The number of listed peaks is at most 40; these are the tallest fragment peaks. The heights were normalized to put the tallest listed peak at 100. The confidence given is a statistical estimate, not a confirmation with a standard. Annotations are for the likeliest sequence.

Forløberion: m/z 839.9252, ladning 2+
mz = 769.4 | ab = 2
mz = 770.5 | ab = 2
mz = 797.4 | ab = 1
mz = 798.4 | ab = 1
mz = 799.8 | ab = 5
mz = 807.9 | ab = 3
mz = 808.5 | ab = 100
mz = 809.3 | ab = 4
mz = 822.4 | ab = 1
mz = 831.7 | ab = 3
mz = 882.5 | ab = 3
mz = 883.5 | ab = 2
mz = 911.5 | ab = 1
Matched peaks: b5 (769.4) | b5 isotope (770.5) | b6 (882.5)
Candidates: {"(tmt)-PNAQELPSM(ox)YQR": 0.60}
Measured neutral mass: 1677.836 Da

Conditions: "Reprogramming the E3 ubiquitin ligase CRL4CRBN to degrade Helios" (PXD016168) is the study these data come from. Material from Homo sapiens was analysed. Conditions of this sample: run type: fraction series; strain: Jurkat; material: cells; health: T-cell acute lymphoblastic leukemia cell line; time: 4 hours; tmt channels: vehicle (DMSO) x3, ALV1 1 µM, ALV2 1 µM; fraction: 8. For digestion, trypsin was used. Instrument: Orbitrap Fusion Lumos (fragmentation by CID). Low-resolution MS/MS; allow 0.5 m/z on fragment masses.